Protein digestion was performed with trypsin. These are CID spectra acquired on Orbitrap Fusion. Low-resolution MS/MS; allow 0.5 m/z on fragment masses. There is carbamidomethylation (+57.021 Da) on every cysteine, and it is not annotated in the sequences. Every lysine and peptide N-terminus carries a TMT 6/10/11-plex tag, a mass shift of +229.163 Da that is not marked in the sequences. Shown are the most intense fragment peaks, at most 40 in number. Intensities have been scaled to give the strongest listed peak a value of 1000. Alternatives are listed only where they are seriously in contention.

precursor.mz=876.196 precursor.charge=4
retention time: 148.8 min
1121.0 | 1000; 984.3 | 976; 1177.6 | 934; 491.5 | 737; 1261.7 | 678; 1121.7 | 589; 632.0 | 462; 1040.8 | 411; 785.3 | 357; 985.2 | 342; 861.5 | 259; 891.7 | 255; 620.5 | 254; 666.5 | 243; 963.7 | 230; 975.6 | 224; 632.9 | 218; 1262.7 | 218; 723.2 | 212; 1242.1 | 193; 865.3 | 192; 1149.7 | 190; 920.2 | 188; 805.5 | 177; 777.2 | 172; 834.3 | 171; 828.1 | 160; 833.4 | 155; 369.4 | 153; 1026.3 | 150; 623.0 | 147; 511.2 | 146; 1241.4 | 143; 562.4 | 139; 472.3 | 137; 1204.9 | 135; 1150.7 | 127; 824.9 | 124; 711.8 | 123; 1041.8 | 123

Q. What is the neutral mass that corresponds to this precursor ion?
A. (m/z − 1.00728) × 4 = 3500.755 Da.

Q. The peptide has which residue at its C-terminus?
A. The residue is arginine (R).

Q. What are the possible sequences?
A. FGSVGQDTQLCLWDLTEDILFPHQPLSR [99%]

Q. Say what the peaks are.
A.
| m/z | ion |
|---|---|
| 1121.0 | y18²⁺ |
| 984.3 | y16²⁺ |
| 491.5 | y8²⁺ |
| 1121.7 | a9 |
| 632.0 | b10²⁺ |
| 1040.8 | y17²⁺ |
| 785.3 | y19³⁺ |
| 861.5 | b13²⁺ or y21³⁺ |
| 620.5 | b4 |
| 1149.7 | b9 |
| 805.5 | b6 |
| 777.2 | y13²⁺ |
| 828.1 | y20³⁺ |
| 833.4 | y14²⁺ |
| 369.4 | y6²⁺ |
| 1026.3 | b16²⁺ |
| 1241.4 | y20²⁺ |
| 472.3 | y4 |
| 1204.9 | b19²⁺ |
| 1150.7 | b9 isotope |